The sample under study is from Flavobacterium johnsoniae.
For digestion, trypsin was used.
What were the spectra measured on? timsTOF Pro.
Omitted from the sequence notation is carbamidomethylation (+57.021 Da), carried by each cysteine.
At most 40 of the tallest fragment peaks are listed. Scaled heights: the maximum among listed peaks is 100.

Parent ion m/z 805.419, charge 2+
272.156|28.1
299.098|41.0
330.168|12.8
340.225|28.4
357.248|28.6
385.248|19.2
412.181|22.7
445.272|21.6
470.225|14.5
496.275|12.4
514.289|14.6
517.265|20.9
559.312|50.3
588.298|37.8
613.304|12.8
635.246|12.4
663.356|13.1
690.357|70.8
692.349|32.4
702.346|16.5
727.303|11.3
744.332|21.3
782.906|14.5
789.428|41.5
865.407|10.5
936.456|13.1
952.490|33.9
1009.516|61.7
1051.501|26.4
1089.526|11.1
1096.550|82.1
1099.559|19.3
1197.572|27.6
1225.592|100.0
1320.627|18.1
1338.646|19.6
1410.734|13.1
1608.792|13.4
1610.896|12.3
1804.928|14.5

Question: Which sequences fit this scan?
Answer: {"SLAIESGYVMNINAK": "99%"}

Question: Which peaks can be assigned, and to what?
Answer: 272.16 b3, 330.17 internal IES, 357.25 a4, 385.25 b4, 445.27 y4, 496.28 b5-H2O, 514.29 b5, 559.31 y5, 613.30 y11(2+), 690.36 y6, 789.43 y7, 952.49 y8, 1009.52 y9, 1051.50 b10, 1096.55 y10, 1225.59 y11, 1338.65 y12